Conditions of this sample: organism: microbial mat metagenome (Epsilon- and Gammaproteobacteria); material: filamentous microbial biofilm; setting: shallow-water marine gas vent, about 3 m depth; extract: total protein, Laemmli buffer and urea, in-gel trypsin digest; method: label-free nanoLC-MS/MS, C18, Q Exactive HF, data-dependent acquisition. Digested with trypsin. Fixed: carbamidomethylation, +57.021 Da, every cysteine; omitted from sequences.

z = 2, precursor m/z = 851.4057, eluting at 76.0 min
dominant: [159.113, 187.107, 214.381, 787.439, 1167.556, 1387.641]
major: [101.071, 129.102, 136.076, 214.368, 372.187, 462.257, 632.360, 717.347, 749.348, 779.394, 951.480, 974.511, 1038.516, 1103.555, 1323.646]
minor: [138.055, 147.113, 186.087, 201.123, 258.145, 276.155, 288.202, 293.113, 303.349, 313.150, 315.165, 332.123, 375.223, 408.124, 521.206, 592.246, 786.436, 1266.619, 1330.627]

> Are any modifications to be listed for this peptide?
Yep: oxidation on M10.

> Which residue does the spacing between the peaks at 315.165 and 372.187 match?
A gap of 57.022 fits glycine (G), residue mass 57.021.

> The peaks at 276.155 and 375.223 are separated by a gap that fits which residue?
It works out to 99.068, which fits valine (V) (residue mass 99.068).

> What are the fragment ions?
147.113 → y1 +K
276.155 → y2 +E
375.223 → y3 +V
462.257 → y4 +S
632.360 → y6 +GL
779.394 → y7 +M[+15.9949]
951.480 → y9 +TA
1038.516 → y10 +S
1167.556 → y11 +E
1330.627 → y12 +Y
1387.641 → y13 +G
187.107 → b2 +SV
315.165 → b3 +Q
372.187 → b4 +G
129.102 → y1-H2O
258.145 → y2-H2O
786.436 → y8-CH4SO
974.511 → y10-CH4SO
1103.555 → y11-CH4SO
1266.619 → y12-CH4SO
1323.646 → y13-CH4SO
749.348 → y14-H2O++
159.113 → a2
186.087 → internal QG
201.123 → internal LS
293.113 → internal YE
101.071 → imm(Q)
136.076 → imm(Y)

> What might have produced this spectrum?
SVQGYESTAM[+15.9949]GLSVEK
Chance of being right: 0.99

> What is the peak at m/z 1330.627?
The ion at m/z 1330.627 is y12, corresponding to the last 12 residues (YESTAMGLSVEK), charge 1+.